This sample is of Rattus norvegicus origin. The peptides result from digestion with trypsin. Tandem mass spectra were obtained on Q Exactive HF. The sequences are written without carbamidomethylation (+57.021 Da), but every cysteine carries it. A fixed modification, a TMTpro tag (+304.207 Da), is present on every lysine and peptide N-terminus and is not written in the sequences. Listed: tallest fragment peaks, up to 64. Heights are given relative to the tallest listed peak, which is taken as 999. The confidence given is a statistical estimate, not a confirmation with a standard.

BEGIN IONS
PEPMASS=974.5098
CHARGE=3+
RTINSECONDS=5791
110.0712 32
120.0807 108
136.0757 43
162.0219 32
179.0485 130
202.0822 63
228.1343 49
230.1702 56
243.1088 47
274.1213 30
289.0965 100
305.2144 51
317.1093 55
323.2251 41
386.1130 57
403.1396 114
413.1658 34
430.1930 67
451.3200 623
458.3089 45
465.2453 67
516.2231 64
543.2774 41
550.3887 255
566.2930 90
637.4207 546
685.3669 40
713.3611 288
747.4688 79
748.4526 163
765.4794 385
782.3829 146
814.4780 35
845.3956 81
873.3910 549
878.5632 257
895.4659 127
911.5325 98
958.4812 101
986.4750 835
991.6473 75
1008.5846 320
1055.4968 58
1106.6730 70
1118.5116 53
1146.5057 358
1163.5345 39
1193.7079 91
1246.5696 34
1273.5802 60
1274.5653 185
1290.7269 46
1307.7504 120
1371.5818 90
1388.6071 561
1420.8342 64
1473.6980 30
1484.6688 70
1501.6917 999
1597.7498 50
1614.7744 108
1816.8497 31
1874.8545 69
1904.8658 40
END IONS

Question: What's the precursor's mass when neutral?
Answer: Using (m/z − 1.00728) × 3, the mass is 2920.508 Da.

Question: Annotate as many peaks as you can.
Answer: 1501.6917 [b9] | 986.4750 [b5] | 451.3200 [y1] | 1388.6071 [b8] | 873.3910 [b4] | 637.4207 [y3] | 765.4794 [y4] | 1146.5057 [b6] | 713.3611 [b3] | 878.5632 [y5] | 550.3887 [y2] | 1274.5653 [b7] | 748.4526 [y4-17] | 1307.7504 [y9] | 403.1396 [internal CQN] | 120.0807 [imm. F] | 1614.7744 [b10] | 958.4812 [a5] | 289.0965 [internal CQ] | 1193.7079 [y8] | 566.2930 [b2] | 1371.5818 [b8-17] | 845.3956 [a4] | 747.4688 [y4-18] | 991.6473 [y6] | 1484.6688 [b9-17] | 1106.6730 [y7] | 465.2453 [b1] | 430.1930 [internal LNSD] | 1420.8342 [y10] | 516.2231 [internal ICQN] | 202.0822 [internal NS] | 317.1093 [internal NSD] | 1118.5116 [a6] | 305.2144 [intact tag] | 1597.7498 [b10-17] | 228.1343 [internal NL] | 243.1088 [internal QN] | 1290.7269 [y9-17] | 685.3669 [a3] | 1246.5696 [a7] | 274.1213 [internal CI] | 1473.6980 [a9]

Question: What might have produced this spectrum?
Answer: CTFCICQNLLNSDLLQSVK
ID confidence: very high

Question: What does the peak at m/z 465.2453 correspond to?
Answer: For m/z 465.2453, the assignment is b1: the first residue (C), charge 1+.